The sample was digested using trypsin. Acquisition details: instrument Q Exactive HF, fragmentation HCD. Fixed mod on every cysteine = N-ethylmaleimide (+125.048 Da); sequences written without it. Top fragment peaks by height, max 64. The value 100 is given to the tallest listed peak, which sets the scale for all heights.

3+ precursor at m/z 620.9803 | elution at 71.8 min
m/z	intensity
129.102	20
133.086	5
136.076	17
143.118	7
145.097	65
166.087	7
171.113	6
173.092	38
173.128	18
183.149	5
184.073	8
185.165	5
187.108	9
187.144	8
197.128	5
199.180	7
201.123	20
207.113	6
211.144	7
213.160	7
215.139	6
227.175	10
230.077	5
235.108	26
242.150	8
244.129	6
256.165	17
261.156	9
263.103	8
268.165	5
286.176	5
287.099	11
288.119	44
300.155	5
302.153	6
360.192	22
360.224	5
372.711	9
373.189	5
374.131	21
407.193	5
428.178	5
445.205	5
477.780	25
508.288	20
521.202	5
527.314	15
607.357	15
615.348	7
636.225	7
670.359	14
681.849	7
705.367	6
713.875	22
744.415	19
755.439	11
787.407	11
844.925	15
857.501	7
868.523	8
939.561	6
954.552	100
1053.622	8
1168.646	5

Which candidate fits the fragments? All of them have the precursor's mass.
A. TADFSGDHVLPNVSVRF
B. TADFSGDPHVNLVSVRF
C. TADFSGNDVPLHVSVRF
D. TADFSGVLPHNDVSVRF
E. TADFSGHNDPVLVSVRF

Select C (TADFSGNDVPLHVSVRF).

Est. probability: 99%
Ion assignments: y1 (166.087), y4 (508.288), y5 (607.357), y6 (744.415), y6(2+) (372.711), y7 (857.501), y8 (954.552), y8(2+) (477.780), y9 (1053.622), y9(2+) (527.314), y10 (1168.646), y12(2+) (670.359), y13(2+) (713.875), y14(2+) (787.407), y15(2+) (844.925), b2 (173.092), b3 (288.119), y13-17(2+) (705.367), a2 (145.097), internal PL-28 (183.149), internal VS (187.108), internal VP (197.128), internal FS-28 (207.113), internal PL (211.144), internal ND (230.077), internal FS (235.108), internal DF (263.103), internal VSV-18 (268.165), internal VSV (286.176), internal GND (287.099), internal SGND (374.131)